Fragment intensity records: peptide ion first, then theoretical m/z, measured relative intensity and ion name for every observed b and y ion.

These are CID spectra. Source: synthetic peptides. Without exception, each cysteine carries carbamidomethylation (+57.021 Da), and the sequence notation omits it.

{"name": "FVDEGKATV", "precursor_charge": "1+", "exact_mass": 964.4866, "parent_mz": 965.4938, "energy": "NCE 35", "mzs": [362.171, 418.266, 475.287, 491.214, 548.235, 604.330, 676.330, 719.357, 747.367, 818.425, 848.415], "intensities": [6, 6, 11, 9, 16, 18, 33, 24, 100, 2, 72], "ann": ["b3", "y4", "y5", "b4", "b5", "y6", "b6", "y7", "b7", "y8", "b8"]}

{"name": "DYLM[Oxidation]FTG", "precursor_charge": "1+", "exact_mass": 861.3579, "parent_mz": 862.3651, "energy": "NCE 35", "mzs": [392.182, 471.191, 539.217, 584.275, 686.285, 747.338, 787.333], "intensities": [4, 7, 24, 10, 63, 1, 100], "ann": ["b3", "y4", "b4", "y5", "b5", "y6", "b6"]}

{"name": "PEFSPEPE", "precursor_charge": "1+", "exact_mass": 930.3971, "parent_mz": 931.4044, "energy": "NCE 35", "mzs": [374.156, 461.203, 471.209, 558.241, 687.298, 705.309, 784.351, 834.352], "intensities": [7, 18, 33, 17, 100, 14, 34, 6], "ann": ["y3", "b4", "y4", "y5", "b6", "y6", "b7", "y7"]}

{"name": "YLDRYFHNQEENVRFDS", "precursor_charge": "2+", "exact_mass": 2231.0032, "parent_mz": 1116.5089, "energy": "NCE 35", "mzs": [548.283, 737.358, 761.339, 805.355, 858.414, 866.400, 920.922, 932.940, 978.435, 995.473, 1006.474, 1034.977, 1237.575, 1366.617, 1374.603, 1495.660, 1521.672, 1684.735], "intensities": [10, 40, 10, 20, 20, 30, 100, 20, 20, 30, 20, 10, 30, 40, 20, 40, 10, 10], "ann": ["b4", "y6", "y12(2+)", "b12(2+)", "b6", "y7", "y14(2+)", "b14(2+)", "y15(2+)", "b7", "b15(2+)", "y16(2+)", "b9", "b10", "y11", "b11", "y12", "y13"]}

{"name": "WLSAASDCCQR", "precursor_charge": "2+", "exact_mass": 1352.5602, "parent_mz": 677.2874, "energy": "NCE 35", "mzs": [300.171, 303.178, 369.637, 387.203, 413.153, 448.671, 458.240, 463.208, 484.190, 527.706, 529.277, 584.248, 616.309, 623.239, 731.336, 738.266, 825.298, 891.367, 896.335, 967.372, 1051.397, 1054.404, 1167.488, 1179.456], "intensities": [19, 3, 4, 10, 2, 2, 7, 8, 4, 16, 14, 6, 5, 31, 27, 23, 65, 2, 42, 23, 1, 100, 2, 8], "ann": ["b2", "y2", "y5(2+)", "b3", "y6(2+)", "y7(2+)", "b4", "y3", "y8(2+)", "y9(2+)", "b5", "y10(2+)", "b6", "y4", "b7", "y5", "y6", "b8", "y7", "y8", "b9", "y9", "y10", "b10"]}

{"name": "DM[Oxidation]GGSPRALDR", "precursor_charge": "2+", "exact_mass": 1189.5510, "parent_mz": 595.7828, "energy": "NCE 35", "mzs": [175.119, 364.214, 464.752, 474.267, 508.727, 538.269, 901.420, 1016.447], "intensities": [5, 2, 5, 3, 2, 100, 3, 15], "ann": ["y1", "y6(2+)", "y9(2+)", "y4", "b10(2+)", "y10(2+)", "b9", "b10"]}

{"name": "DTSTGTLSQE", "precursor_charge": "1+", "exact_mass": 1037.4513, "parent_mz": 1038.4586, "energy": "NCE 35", "mzs": [363.151, 476.235, 563.231, 577.283, 634.304, 676.315, 735.352, 763.347, 822.384, 891.405, 923.432], "intensities": [3, 19, 11, 12, 34, 100, 67, 58, 59, 100, 6], "ann": ["y3", "y4", "b6", "y5", "y6", "b7", "y7", "b8", "y8", "b9", "y9"]}

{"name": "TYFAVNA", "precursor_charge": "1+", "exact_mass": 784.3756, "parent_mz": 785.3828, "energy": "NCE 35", "mzs": [265.118, 303.166, 374.203, 412.187, 483.224, 521.272, 582.292, 696.335], "intensities": [4, 3, 4, 13, 38, 18, 100, 36], "ann": ["b2", "y3", "y4", "b3", "b4", "y5", "b5", "b6"]}

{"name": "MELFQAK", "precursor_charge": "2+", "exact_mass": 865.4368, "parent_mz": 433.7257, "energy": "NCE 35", "mzs": [218.150, 261.090, 346.208, 374.174, 493.277, 606.361, 720.339, 735.404], "intensities": [1, 44, 4, 10, 23, 100, 1, 28], "ann": ["y2", "b2", "y3", "b3", "y4", "y5", "b6", "y6"]}

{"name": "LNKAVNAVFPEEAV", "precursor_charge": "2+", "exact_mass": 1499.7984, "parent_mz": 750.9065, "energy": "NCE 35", "mzs": [318.166, 356.229, 427.266, 526.335, 527.806, 544.261, 640.378, 656.848, 691.330, 692.367, 694.364, 711.415, 790.398, 810.483, 861.435, 957.552, 975.478, 1054.604, 1074.547, 1145.584, 1183.647, 1273.679, 1312.690], "intensities": [2, 7, 13, 16, 3, 83, 6, 10, 100, 48, 4, 10, 7, 77, 5, 95, 14, 1, 2, 2, 4, 1, 2], "ann": ["y3", "b3", "b4", "b5", "b10(2+)", "y5", "b6", "b12(2+)", "y6", "b13(2+)", "y13(2+)", "b7", "y7", "b8", "y8", "b9", "y9", "b10", "y10", "y11", "b11", "y12", "b12"]}

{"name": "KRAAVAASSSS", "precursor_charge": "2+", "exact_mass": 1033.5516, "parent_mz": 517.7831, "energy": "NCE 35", "mzs": [193.082, 263.677, 280.114, 285.203, 299.195, 334.714, 356.240, 367.146, 378.230, 421.746, 427.278, 438.183, 453.736, 465.262, 509.220, 526.346, 597.383, 668.420, 755.452, 842.484, 906.464, 929.516], "intensities": [4, 1, 2, 4, 2, 9, 2, 10, 13, 49, 4, 18, 4, 83, 100, 14, 14, 49, 14, 12, 9, 1], "ann": ["y2", "b5(2+)", "y3", "b2", "b6(2+)", "b7(2+)", "b3", "y4", "b8(2+)", "b9(2+)", "b4", "y5", "y10(2+)", "b10(2+)", "y6", "b5", "b6", "b7", "b8", "b9", "y10", "b10"]}

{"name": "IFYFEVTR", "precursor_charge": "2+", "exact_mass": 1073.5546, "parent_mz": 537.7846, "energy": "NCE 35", "mzs": [175.119, 261.160, 276.167, 375.235, 407.708, 424.223, 481.243, 504.278, 571.292, 651.346, 700.334, 799.403, 814.409, 900.450, 961.478], "intensities": [5, 34, 4, 6, 7, 12, 4, 12, 4, 28, 3, 2, 100, 3, 5], "ann": ["y1", "b2", "y2", "y3", "y6(2+)", "b3", "y7(2+)", "y4", "b4", "y5", "b5", "b6", "y6", "b7", "y7"]}

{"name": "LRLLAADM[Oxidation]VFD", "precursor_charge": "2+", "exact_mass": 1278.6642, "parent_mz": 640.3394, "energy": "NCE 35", "mzs": [270.192, 281.113, 380.182, 383.277, 450.752, 496.361, 500.286, 527.217, 567.398, 573.821, 583.797, 713.281, 753.462, 784.318, 897.402, 900.497, 999.566, 1010.486], "intensities": [5, 26, 4, 3, 8, 24, 22, 11, 21, 100, 10, 8, 10, 18, 3, 15, 81, 5], "ann": ["b2", "y2", "y3", "b3", "b8(2+)", "b4", "b9(2+)", "y4", "b5", "b10(2+)", "y10(2+)", "y6", "b7", "y7", "y8", "b8", "b9", "y9"]}